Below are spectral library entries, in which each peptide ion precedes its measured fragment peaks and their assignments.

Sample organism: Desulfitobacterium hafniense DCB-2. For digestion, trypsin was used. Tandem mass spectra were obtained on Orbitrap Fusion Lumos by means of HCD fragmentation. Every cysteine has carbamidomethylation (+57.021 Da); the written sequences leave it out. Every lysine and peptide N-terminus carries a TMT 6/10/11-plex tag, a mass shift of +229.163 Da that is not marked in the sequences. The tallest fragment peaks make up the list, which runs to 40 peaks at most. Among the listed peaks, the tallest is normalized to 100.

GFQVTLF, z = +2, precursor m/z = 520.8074
101.072:3.0 (imm Q), 116.071:2.7, 120.082:21.4 (imm F), 146.352:2.7, 166.088:17.7 (y1), 178.250:25.7, 178.257:11.1, 183.114:8.2, 187.145:14.3 (internal TL-CO), 192.458:2.9,
215.141:3.1 (internal TL), 230.172:5.0 (tag ion), 232.334:2.7, 252.301:2.7, 267.667:3.2, 277.465:3.2, 281.665:4.6, 287.194:11.6 (b1), 299.064:6.1, 301.061:7.4,
308.689:3.6, 373.212:3.1, 381.725:3.4, 406.268:14.2 (a2), 434.263:39.3 (b2), 451.290:34.6, 534.328:19.5 (a3), 535.519:3.3, 562.323:100.0 (b3), 621.610:3.1,
624.839:3.3, 633.397:12.4 (a4), 644.763:3.0, 661.392:35.6 (b4), 718.413:5.8, 734.443:6.1 (a5), 744.429:36.0 (b5-H2O), 762.440:23.0 (b5), 899.864:3.1, 947.682:3.2
Estimated confidence: very high, 99%

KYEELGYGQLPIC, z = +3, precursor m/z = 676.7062
101.072:9.5 (imm Q), 110.072:10.7, 120.082:8.4, 133.044:17.3 (imm C(cam)), 136.077:29.6 (imm Y), 162.023:23.5, 178.251:7.9, 179.050:95.4 (y1), 183.151:100.0 (internal LP-CO), 186.089:7.0 (internal GQ),
211.146:36.1 (internal LP), 221.094:7.0 (internal GY), 230.172:31.1 (tag ion), 292.135:26.0 (y2), 376.279:10.5, 389.189:45.3 (y3), 440.275:16.5 (b3 2+), 490.799:17.1, 504.796:46.9 (b4 2+), 527.814:10.9,
547.342:10.7, 561.339:30.3 (b5 2+), 587.433:11.8 (b1), 589.850:90.3 (b6 2+), 657.384:37.5, 671.382:44.3 (b7 2+), 699.893:56.7 (b8 2+), 708.406:59.0, 708.908:61.8, 749.924:33.8,
750.426:34.4, 751.377:7.1, 763.922:66.4 (b9 2+), 879.541:9.2 (b3), 921.437:9.5, 1008.582:24.0 (b4), 1034.522:8.9, 1121.667:10.8 (b5), 1178.690:21.4 (b6), 1398.774:14.9 (b8)
Estimated confidence: very high, 99%

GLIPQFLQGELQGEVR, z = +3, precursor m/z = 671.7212
120.082:17.2 (imm F), 133.087:9.5, 175.120:4.3 (y1), 177.113:2.9, 178.254:7.4, 183.150:3.1, 226.120:5.7, 227.104:3.3, 230.172:29.6 (tag ion), 274.189:3.9 (y2),
299.137:3.1, 301.246:16.7, 329.241:24.9, 372.283:2.9 (a2), 400.279:12.1 (b2), 414.294:2.2, 430.290:12.2, 458.285:72.4, 485.368:3.4 (a3), 506.286:2.3,
513.364:28.5 (b3), 559.333:63.1, 587.328:100.0, 588.314:2.3 (y5), 607.333:8.3, 701.399:3.1 (y6), 710.482:2.2 (a5), 720.417:10.8, 738.476:11.5 (b5), 748.387:5.9,
783.425:5.6, 861.473:5.0, 882.493:5.1, 885.546:2.5 (b6), 887.464:8.4 (y8), 946.514:5.9, 998.502:2.8 (y9-NH3), 1015.522:4.9 (y9), 1128.609:2.2 (y10), 1129.608:2.2 (y10 iso1)
Estimated confidence: very high, 99%

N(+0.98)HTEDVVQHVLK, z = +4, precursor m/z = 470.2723
101.072:8.0 (imm Q), 110.072:95.3 (imm H), 178.254:9.2, 187.109:6.1, 209.141:6.8 (internal HV-CO), 221.105:5.8, 227.636:29.8, 230.172:31.3 (tag ion), 237.136:5.4 (internal HV), 241.634:19.0 (b2 2+),
249.100:5.1, 269.155:6.1, 283.153:11.1 (b3-H2O 2+), 292.158:8.6 (b3 2+), 345.200:35.5 (b1), 346.127:6.1 (internal TED), 356.679:6.2 (b4 2+), 363.250:6.6 (y4 2+), 376.279:59.8 (y1), 405.189:20.5 (b5-H2O 2+),
414.194:100.0 (b5 2+), 440.725:7.7, 449.731:27.6, 454.723:12.9 (b6-H2O 2+), 463.728:35.4 (b6 2+), 476.276:10.0, 481.272:5.7, 482.260:26.8 (b2), 489.364:100.0 (y2), 513.264:7.7 (b7 2+),
533.790:5.7, 548.279:13.6, 579.339:4.9, 580.342:10.5, 588.433:39.3 (y3), 725.492:10.6 (y4), 809.371:5.0 (b5-H2O), 827.380:20.3 (b5), 926.449:14.3 (b6), 1025.517:11.9 (b7)
Estimated confidence: very high, 99%

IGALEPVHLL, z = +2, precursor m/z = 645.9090
102.056:2.4 (imm E), 110.072:94.6 (imm H), 110.075:3.3, 110.076:2.8, 120.082:1.7, 156.078:2.0, 166.062:2.8, 169.135:4.1, 178.135:1.8, 178.252:7.6,
188.161:1.6, 223.157:19.0 (internal HL-CO), 230.172:12.1 (tag ion), 245.188:2.2 (y2), 251.152:21.2 (internal HL), 263.141:2.7, 265.132:3.1, 269.163:3.5, 315.262:6.2 (a1), 334.190:3.4 (internal PVH),
343.257:10.5 (b1), 346.226:2.4, 378.217:1.7, 382.248:10.4 (y3), 400.279:8.8 (b2), 405.753:2.7, 443.322:7.3 (a3), 471.317:35.3 (b3), 492.818:2.1, 509.820:3.4,
523.818:5.1 (b8 2+), 556.407:9.2 (a4), 584.402:37.0 (b4), 685.450:13.6 (a5), 713.445:100.0 (b5), 810.499:40.0 (b6), 863.561:2.1, 881.573:33.9 (a7), 891.558:2.9 (b7-H2O), 909.568:71.9 (b7)
Estimated confidence: very high, 99%